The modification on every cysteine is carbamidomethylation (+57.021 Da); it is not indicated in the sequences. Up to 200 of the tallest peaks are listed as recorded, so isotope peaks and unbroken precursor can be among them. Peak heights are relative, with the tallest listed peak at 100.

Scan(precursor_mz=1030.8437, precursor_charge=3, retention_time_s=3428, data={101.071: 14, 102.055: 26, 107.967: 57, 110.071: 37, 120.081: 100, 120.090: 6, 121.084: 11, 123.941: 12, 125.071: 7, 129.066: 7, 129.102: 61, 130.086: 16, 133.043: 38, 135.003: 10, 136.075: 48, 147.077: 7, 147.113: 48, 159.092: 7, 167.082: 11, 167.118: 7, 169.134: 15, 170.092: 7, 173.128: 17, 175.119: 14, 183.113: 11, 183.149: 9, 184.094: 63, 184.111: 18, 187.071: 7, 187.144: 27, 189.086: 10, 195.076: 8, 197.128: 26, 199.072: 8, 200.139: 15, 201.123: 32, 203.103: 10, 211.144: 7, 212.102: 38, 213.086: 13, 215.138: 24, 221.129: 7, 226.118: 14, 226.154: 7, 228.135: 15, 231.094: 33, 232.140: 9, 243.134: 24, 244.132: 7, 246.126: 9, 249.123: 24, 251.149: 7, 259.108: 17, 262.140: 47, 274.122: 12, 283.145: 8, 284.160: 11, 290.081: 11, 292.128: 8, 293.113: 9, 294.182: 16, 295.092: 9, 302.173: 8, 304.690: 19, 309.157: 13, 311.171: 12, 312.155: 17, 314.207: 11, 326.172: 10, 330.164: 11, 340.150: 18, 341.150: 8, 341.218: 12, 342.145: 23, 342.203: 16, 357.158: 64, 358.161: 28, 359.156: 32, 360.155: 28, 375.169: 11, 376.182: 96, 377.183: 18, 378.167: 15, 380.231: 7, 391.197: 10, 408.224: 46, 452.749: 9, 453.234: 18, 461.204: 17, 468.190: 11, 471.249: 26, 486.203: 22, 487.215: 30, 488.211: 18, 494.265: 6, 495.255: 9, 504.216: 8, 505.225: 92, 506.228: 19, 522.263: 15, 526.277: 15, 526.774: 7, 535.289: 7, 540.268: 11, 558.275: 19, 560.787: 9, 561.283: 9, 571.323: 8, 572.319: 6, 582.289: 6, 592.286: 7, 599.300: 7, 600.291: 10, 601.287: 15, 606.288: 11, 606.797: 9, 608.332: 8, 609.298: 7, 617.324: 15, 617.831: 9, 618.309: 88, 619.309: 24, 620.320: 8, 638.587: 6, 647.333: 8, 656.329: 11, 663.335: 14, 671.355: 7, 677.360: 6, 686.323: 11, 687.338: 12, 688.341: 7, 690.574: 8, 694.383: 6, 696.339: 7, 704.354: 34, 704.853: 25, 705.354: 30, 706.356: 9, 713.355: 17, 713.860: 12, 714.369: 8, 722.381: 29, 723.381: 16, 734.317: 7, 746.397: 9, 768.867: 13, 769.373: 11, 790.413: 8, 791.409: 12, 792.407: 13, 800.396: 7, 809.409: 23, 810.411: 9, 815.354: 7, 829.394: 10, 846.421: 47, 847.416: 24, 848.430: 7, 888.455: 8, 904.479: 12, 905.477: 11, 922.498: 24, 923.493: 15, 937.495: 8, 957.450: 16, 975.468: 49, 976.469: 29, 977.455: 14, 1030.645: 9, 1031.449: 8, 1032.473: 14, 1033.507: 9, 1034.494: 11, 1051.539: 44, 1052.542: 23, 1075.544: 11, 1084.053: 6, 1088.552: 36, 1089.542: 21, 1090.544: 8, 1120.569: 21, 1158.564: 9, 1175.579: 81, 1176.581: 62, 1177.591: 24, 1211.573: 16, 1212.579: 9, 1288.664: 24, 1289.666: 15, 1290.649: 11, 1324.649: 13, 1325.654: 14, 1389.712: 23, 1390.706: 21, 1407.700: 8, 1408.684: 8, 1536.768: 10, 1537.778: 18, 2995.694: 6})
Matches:
#1 NPPVNSLSLECLTEFTISLEK[Succinyl]LENDK - 98%
Mods: succinylation on K21
Chemical formula: C134H216N32O49S
Precursor mass error: -0.7 ppm
Bonds covered: 23 of 25
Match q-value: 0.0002
Species: Mus musculus
Measured neutral mass: 3089.509 Da
Order taken from the database: N1-P2, T13-E14
Labelled peaks:
- Imm-E, 102.055
- Imm-F, 120.081
- Imm-F isotope, 121.084
- y1-H2O, 129.102
- y1-NH3, 130.086
- Imm-C(cam), 133.043
- y1, 147.113
- int(PV-CO), 169.134
- int(SL-CO), 173.128
- int(SL-H2O), 183.113
- a2, 184.111
- int(LT-CO), 187.144
- b2-NH3, 195.076
- int(PV), 197.128
- int(SL), 201.123
- b2, 212.102
- int(LT), 215.138
- int(FT-CO), 221.129
- int(LE), 243.134
- y2-H2O, 244.132
- int(CL-CO), 246.126
- int(FT), 249.123
- y2, 262.140
- int(CL), 274.122
- int(TIS-H2O), 284.160
- int(EC), 290.081
- b3-NH3, 292.128
- int(PPV), 294.182
- int(TIS), 302.173
- b3, 309.157
- int(PVN), 311.171
- int(SLE-H2O), 312.155
- int(LSL), 314.207
- int(SLE), 330.164
- int(EK[Succinyl]-H2O), 340.150
- int(EK[Succinyl]-H2O) isotope, 341.150
- int(K[Succinyl]L), 342.203
- int(CLT-H2O), 357.158
- int(EK[Succinyl]), 358.161
- y3-NH3, 359.156
- int(TEF-H2O), 360.155
- int(CLT), 375.169
- y3, 376.182
- y3 isotope, 377.183
- int(TEF), 378.167
- a4, 380.231
- b4-NH3, 391.197
- b4, 408.224
- y4-H2O, 487.215
- int(PPVNS), 495.255
- y4, 505.225
- y4 isotope, 506.228
- b5, 522.263
- int(SLEK[Succinyl]), 558.275
- y5-H2O, 600.291
- y5-NH3, 601.287
- b6, 609.298
- y5, 618.309
- y5 isotope, 619.309
- a7, 694.383
- b7, 722.381
- b7 isotope, 723.381
- b8-H2O, 791.409
- b8, 809.409
- b8 isotope, 810.411
- y6-NH3, 829.394
- y6, 846.421
- b9-H2O, 904.479
- b9-H2O isotope, 905.477
- b9, 922.498
- b9 isotope, 923.493
- y7-H2O, 957.450
- y7, 975.468
- y7 isotope, 976.469
- b10, 1051.539
- b10 isotope, 1052.542
- y8, 1088.552
- y9-NH3, 1158.564
- y9, 1175.579
- y9 isotope, 1176.581
- y9 2nd isotope, 1177.591
- b11, 1211.573
- b11 isotope, 1212.579
- y10, 1288.664
- y10 isotope, 1289.666
- b12, 1324.649
- b12 isotope, 1325.654
- y11, 1389.712
- y11 isotope, 1390.706
- b13-H2O, 1407.700
- b13-NH3, 1408.684
- y12, 1536.768

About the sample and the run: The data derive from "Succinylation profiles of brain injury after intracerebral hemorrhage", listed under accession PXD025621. Species sampled: Mus musculus. Sample details: strain: C57BL/6; material: brain tissue; treatment: sham (saline injection); time: 3 days after surgery; extract: succinyllysine-enriched peptides. The proteins were cleaved with trypsin. Peptides were fragmented with HCD and the spectra were recorded on Q Exactive HF.